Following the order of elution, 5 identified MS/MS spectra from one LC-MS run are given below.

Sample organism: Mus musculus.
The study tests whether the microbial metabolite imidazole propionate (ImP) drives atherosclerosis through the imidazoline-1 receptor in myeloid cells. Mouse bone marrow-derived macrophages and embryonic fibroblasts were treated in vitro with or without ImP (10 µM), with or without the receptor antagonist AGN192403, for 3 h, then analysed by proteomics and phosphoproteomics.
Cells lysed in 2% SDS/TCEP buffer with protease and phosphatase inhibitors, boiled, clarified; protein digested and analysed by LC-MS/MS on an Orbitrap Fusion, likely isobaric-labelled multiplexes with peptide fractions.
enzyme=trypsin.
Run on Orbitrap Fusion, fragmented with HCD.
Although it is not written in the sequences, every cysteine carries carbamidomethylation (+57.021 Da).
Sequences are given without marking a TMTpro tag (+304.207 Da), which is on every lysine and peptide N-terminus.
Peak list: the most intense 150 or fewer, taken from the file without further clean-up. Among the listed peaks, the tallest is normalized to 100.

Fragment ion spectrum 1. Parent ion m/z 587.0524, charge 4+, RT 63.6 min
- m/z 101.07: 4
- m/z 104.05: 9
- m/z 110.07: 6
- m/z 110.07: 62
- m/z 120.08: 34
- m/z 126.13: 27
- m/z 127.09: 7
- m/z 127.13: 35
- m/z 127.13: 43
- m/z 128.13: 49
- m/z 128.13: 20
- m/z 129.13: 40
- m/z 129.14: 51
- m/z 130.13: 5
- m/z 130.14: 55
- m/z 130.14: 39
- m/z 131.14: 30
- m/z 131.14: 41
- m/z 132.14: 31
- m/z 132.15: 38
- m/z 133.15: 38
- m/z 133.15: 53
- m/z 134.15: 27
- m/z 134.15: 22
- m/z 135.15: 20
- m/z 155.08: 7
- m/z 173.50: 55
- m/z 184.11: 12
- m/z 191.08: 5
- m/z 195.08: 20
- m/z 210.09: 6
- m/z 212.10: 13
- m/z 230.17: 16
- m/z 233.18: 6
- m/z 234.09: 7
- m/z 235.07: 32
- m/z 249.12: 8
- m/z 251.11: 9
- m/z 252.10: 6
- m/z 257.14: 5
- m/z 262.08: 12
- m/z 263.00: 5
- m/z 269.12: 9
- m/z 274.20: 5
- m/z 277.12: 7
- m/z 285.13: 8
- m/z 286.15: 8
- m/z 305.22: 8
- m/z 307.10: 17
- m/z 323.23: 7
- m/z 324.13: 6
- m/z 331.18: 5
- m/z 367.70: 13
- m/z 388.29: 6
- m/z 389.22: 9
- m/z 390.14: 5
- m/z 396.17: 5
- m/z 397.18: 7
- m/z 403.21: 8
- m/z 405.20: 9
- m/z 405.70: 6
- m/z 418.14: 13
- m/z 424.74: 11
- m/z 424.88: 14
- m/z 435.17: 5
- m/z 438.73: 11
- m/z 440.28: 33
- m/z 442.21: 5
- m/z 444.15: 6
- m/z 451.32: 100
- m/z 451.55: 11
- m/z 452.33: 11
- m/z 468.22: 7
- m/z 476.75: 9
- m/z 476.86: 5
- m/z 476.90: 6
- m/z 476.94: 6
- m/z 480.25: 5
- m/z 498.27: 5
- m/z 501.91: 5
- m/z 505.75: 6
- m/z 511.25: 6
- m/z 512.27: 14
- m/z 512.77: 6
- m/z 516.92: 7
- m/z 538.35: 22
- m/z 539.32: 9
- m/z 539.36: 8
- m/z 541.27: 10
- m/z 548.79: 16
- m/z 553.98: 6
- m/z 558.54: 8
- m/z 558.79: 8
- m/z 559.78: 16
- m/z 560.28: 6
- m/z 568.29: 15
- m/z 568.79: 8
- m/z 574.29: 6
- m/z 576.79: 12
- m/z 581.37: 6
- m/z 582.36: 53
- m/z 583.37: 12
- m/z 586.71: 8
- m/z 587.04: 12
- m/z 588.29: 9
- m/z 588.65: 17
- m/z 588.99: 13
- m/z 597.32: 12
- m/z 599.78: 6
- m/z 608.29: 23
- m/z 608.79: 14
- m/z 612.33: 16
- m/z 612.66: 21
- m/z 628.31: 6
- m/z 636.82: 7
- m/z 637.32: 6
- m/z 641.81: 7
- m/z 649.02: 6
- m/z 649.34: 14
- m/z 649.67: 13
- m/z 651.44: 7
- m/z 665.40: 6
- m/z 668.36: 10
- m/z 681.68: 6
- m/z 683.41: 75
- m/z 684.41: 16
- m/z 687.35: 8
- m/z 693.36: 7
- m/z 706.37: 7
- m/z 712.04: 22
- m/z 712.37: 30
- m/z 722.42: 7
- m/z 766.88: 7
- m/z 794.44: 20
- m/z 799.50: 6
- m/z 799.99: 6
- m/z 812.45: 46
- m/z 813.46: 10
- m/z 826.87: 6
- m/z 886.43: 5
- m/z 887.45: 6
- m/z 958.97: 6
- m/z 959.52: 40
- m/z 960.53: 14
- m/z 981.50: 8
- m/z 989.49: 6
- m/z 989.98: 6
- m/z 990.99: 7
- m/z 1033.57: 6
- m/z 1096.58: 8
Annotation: 451.32 is y1 | 582.36 is y2 | 683.41 is y3 | 812.45 is y4 | 959.52 is y5 | 1096.58 is y6 | 548.79 is y6^2+ | 665.40 is y3-H2O | 794.44 is y4-H2O | 269.12 is PGN internal | 397.18 is PGNQ internal | 468.22 is PGNQA internal | 101.07 is Imm-Q | 104.05 is Imm-M | 110.07 is Imm-H | 120.08 is Imm-F | 305.22 is intact tag | 126.13 is reporter ion | 127.13 is reporter ion | 127.13 is reporter ion | 128.13 is reporter ion | 128.13 is reporter ion | 129.13 is reporter ion | 129.14 is reporter ion | 130.13 is reporter ion | 130.14 is reporter ion | 130.14 is reporter ion | 131.14 is reporter ion | 131.14 is reporter ion | 132.14 is reporter ion | 132.15 is reporter ion | 133.15 is reporter ion | 133.15 is reporter ion | 134.15 is reporter ion | 134.15 is reporter ion | 135.15 is reporter ion | 452.33 is y1 isotope | 583.37 is y2 isotope | 684.41 is y3 isotope | 813.46 is y4 isotope | 960.53 is y5 isotope
Peptide call: NPGNQAAYEHFETMK 90%
Modified residues: only the fixed ones
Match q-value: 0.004

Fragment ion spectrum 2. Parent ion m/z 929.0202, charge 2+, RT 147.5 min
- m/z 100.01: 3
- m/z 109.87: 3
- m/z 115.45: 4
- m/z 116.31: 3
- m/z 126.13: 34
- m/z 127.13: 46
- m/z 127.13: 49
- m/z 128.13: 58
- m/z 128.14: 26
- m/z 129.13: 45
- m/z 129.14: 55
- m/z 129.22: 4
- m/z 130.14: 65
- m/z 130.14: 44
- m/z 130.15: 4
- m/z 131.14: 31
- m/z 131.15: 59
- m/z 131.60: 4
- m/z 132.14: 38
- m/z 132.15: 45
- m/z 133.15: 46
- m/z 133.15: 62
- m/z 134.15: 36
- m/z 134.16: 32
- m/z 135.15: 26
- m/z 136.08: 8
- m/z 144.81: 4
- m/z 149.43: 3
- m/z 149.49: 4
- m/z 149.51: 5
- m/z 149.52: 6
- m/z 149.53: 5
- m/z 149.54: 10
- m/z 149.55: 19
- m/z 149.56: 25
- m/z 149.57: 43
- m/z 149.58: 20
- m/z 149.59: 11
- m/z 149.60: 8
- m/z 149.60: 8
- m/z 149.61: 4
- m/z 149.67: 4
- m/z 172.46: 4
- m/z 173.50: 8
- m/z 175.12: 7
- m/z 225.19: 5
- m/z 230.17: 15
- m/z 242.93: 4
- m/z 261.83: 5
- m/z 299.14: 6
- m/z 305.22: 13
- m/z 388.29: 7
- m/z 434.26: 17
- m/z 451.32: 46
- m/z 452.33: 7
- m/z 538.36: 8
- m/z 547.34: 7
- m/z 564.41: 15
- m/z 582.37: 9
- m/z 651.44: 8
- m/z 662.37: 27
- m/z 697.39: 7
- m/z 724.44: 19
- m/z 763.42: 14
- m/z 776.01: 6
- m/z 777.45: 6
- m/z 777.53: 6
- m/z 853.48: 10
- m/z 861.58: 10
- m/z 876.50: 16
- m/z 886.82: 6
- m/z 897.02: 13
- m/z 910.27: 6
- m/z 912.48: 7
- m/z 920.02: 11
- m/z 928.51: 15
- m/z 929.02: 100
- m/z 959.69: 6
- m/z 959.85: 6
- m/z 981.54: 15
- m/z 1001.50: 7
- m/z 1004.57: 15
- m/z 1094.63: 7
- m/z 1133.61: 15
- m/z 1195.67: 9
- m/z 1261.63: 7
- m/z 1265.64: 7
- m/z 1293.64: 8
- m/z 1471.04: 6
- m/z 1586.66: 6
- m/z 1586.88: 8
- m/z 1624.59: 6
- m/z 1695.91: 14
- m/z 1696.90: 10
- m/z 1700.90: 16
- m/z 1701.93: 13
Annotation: 451.32 is y1 | 564.41 is y2 | 724.44 is y3 | 853.48 is y4 | 981.54 is y5 | 1094.63 is y6 | 1195.67 is y7 | 434.26 is b1 | 547.34 is b2 | 662.37 is b3 | 763.42 is b4 | 876.50 is b5 | 1004.57 is b6 | 1133.61 is b7 | 1293.64 is b8 | 1265.64 is a8 | 920.02 is precursor-H2O^2+ | 929.02 is precursor^2+ | 305.22 is intact tag | 126.13 is reporter ion | 127.13 is reporter ion | 127.13 is reporter ion | 128.13 is reporter ion | 128.14 is reporter ion | 129.13 is reporter ion | 129.14 is reporter ion | 130.14 is reporter ion | 130.14 is reporter ion | 130.15 is reporter ion | 131.14 is reporter ion | 131.15 is reporter ion | 132.14 is reporter ion | 132.15 is reporter ion | 133.15 is reporter ion | 133.15 is reporter ion | 134.15 is reporter ion | 134.16 is reporter ion | 135.15 is reporter ion | 452.33 is y1 isotope
Peptide call: ELDTIQECIK 99%
Modified residues: only the fixed ones
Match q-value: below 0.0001

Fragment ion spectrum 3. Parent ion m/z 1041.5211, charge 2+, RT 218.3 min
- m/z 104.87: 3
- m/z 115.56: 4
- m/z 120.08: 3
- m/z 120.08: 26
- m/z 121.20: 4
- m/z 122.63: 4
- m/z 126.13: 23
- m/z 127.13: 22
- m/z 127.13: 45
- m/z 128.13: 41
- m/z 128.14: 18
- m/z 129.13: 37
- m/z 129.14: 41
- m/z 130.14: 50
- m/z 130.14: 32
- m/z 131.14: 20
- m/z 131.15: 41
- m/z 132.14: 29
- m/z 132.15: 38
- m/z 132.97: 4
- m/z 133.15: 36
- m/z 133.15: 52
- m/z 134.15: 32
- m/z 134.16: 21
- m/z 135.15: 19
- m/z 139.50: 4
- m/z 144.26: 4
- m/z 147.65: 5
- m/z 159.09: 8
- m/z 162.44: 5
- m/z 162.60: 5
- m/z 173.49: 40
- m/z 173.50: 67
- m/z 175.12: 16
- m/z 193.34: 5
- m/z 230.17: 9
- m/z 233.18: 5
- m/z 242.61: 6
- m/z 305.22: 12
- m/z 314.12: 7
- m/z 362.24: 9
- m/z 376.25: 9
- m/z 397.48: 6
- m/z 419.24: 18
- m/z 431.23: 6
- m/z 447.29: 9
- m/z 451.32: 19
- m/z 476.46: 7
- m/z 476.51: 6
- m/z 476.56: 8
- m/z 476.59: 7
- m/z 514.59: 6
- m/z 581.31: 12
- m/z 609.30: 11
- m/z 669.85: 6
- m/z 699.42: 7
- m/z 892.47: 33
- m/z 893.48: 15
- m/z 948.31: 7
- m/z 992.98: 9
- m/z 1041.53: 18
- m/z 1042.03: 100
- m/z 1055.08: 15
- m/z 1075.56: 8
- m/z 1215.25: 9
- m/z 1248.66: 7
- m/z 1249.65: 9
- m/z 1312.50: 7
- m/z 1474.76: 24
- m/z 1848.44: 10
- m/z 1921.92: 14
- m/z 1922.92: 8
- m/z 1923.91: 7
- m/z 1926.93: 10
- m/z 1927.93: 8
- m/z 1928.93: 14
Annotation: 175.12 is y1 | 419.24 is y3 | 892.47 is y7 | 1248.66 is y11 | 362.24 is b1 | 609.30 is b3 | 1075.56 is b8 | 581.31 is a3 | 1041.53 is precursor^2+ | 120.08 is Imm-F | 159.09 is Imm-W | 305.22 is intact tag | 126.13 is reporter ion | 127.13 is reporter ion | 127.13 is reporter ion | 128.13 is reporter ion | 128.14 is reporter ion | 129.13 is reporter ion | 129.14 is reporter ion | 130.14 is reporter ion | 130.14 is reporter ion | 131.14 is reporter ion | 131.15 is reporter ion | 132.14 is reporter ion | 132.15 is reporter ion | 133.15 is reporter ion | 133.15 is reporter ion | 134.15 is reporter ion | 134.16 is reporter ion | 135.15 is reporter ion | 893.48 is y7 isotope | 1249.65 is y11 isotope
Peptide call: GSCPQGLADSSWIPFR 90%
Modified residues: only the fixed ones
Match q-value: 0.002

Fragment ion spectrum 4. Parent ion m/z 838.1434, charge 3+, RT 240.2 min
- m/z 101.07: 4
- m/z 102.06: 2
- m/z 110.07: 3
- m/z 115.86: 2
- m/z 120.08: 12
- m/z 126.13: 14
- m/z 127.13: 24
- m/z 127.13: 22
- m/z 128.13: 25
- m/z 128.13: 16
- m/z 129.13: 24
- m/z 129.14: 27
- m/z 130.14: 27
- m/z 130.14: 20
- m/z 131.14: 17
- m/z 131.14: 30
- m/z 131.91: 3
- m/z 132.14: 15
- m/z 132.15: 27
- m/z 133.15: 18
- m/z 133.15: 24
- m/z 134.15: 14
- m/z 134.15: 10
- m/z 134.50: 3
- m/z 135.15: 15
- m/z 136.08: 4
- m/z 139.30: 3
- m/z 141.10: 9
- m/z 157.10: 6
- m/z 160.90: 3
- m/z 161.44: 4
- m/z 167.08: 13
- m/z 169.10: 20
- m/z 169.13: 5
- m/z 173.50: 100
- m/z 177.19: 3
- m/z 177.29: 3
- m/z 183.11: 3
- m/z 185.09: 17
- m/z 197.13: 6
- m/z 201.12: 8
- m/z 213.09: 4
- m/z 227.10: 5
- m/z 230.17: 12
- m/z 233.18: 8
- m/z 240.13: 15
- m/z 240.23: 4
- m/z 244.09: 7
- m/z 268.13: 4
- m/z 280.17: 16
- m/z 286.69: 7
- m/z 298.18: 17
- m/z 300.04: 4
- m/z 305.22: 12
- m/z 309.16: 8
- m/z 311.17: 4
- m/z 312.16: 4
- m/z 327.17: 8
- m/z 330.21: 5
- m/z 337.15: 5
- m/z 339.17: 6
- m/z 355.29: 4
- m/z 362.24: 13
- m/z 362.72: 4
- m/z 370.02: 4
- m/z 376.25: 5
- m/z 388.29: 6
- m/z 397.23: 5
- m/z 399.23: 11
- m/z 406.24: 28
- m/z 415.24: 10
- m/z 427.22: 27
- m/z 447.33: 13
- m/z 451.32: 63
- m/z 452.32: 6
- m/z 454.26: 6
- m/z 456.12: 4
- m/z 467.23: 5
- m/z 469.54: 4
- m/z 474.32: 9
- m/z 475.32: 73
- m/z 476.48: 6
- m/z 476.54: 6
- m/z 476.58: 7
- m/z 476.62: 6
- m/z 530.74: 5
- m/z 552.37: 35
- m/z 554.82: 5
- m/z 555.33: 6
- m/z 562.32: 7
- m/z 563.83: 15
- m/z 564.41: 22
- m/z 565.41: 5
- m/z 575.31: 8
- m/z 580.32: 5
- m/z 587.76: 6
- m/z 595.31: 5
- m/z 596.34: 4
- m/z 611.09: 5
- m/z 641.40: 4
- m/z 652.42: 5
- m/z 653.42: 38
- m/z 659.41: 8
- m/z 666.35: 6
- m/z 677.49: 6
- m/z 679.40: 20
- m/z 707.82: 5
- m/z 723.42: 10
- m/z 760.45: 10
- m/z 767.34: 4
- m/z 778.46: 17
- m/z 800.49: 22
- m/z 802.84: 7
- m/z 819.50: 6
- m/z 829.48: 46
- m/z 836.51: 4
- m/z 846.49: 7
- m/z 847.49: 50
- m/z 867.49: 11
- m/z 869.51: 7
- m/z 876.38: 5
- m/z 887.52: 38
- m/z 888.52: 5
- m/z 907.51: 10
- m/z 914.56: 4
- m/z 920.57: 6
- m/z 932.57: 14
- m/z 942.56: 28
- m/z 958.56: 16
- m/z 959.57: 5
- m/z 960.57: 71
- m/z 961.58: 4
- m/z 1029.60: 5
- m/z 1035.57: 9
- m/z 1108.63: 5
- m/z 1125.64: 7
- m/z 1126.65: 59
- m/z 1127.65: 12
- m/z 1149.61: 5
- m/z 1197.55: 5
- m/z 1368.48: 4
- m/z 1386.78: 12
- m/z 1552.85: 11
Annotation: 451.32 is y1 | 552.37 is y2 | 653.42 is y3 | 800.49 is y4 | 887.52 is y5 | 958.56 is y6 | 1029.60 is y7 | 1126.65 is y8 | 563.83 is y8^2+ | 1552.85 is y12 | 362.24 is b1 | 475.32 is b2 | 659.41 is b4 | 760.45 is b5 | 847.49 is b6 | 960.57 is b7 | 1386.78 is b11 | 869.51 is y5-H2O | 1108.63 is y8-H2O | 554.82 is y8-H2O^2+ | 641.40 is b4-H2O | 829.48 is b6-H2O | 942.56 is b7-H2O | 447.33 is a2 | 932.57 is a7 | 141.10 is PA-CO internal | 157.10 is PS-CO internal | 167.08 is PS-H2O internal | 169.10 is PA internal | 183.11 is SI-H2O internal | 185.09 is PS internal | 201.12 is SI internal | 227.10 is EP internal | 240.13 is PAA internal | 280.17 is IPS-H2O internal | 298.18 is IPS internal | 327.17 is PAAS internal | 399.23 is IPST internal | 427.22 is PSLE internal | 595.31 is PSLEPA internal | 102.06 is Imm-E | 120.08 is Imm-F | 305.22 is intact tag | 126.13 is reporter ion | 127.13 is reporter ion | 127.13 is reporter ion | 128.13 is reporter ion | 128.13 is reporter ion | 129.13 is reporter ion | 129.14 is reporter ion | 130.14 is reporter ion | 130.14 is reporter ion | 131.14 is reporter ion | 131.14 is reporter ion | 132.14 is reporter ion | 132.15 is reporter ion | 133.15 is reporter ion | 133.15 is reporter ion | 134.15 is reporter ion | 134.15 is reporter ion | 135.15 is reporter ion | 452.32 is y1 isotope | 555.33 is y8-H2O^2+ isotope | 888.52 is y5 isotope | 961.58 is b7 isotope | 1127.65 is y8 isotope
Peptide call: GIPSTSIPSLEPAASFTTK 99%
Modified residues: only the fixed ones
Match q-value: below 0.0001

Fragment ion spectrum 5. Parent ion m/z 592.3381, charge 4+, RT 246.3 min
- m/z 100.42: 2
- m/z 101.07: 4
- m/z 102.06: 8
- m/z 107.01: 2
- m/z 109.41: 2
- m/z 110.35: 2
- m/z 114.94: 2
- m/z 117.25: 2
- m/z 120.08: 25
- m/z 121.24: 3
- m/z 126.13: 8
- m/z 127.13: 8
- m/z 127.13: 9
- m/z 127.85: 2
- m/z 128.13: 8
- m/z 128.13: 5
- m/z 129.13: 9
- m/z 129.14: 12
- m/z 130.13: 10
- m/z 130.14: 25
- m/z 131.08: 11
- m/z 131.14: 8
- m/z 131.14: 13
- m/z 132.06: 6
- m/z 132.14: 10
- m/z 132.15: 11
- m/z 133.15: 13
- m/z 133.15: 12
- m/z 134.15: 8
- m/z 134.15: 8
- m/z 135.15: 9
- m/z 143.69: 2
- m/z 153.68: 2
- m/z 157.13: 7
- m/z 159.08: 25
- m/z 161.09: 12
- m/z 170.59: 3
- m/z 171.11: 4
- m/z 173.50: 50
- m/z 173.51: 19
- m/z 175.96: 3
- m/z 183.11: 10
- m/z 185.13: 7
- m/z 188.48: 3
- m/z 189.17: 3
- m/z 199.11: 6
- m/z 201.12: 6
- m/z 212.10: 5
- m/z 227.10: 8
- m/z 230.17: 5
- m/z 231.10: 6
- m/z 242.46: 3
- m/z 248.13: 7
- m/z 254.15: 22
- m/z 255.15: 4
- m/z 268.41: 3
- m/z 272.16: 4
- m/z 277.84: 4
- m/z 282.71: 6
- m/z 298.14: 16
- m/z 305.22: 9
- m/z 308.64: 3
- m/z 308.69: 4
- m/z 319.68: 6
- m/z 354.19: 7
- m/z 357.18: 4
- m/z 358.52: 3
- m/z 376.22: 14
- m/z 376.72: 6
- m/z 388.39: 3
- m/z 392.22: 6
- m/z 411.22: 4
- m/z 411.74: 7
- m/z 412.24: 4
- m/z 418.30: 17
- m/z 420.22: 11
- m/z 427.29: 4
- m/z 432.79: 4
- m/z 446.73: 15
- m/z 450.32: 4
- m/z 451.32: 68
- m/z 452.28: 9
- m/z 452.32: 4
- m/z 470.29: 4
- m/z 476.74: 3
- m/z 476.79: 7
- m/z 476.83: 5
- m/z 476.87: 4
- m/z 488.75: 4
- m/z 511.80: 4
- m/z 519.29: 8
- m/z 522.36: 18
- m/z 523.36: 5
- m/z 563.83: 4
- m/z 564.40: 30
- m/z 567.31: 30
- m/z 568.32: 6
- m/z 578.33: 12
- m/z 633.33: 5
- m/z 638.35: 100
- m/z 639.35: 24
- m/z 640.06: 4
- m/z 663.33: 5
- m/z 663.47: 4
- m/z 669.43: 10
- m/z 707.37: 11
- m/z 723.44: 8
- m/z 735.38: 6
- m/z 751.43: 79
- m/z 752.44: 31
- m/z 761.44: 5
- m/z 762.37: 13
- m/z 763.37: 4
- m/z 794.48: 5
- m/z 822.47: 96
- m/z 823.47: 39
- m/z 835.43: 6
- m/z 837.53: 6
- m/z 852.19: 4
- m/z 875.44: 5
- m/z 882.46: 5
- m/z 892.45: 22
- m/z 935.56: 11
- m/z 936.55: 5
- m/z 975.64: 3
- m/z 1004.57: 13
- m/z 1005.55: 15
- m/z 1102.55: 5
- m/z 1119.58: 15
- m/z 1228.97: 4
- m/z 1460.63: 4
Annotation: 451.32 is y1 | 564.40 is y2 | 282.71 is y2^2+ | 663.47 is y3 | 837.53 is y5 | 418.30 is b1 | 578.33 is b2 | 707.37 is b3 | 835.43 is b4 | 892.45 is b5 | 1005.55 is b6 | 1119.58 is b7 | 1102.55 is b7-NH3 | 101.07 is Imm-Q | 102.06 is Imm-E | 305.22 is intact tag | 126.13 is reporter ion | 127.13 is reporter ion | 127.13 is reporter ion | 128.13 is reporter ion | 128.13 is reporter ion | 129.13 is reporter ion | 129.14 is reporter ion | 130.13 is reporter ion | 130.14 is reporter ion | 131.14 is reporter ion | 131.14 is reporter ion | 132.14 is reporter ion | 132.15 is reporter ion | 133.15 is reporter ion | 133.15 is reporter ion | 134.15 is reporter ion | 134.15 is reporter ion | 135.15 is reporter ion | 452.32 is y1 isotope
Peptide call: LCEQGINPEALSSVIK 99%
Modified residues: only the fixed ones
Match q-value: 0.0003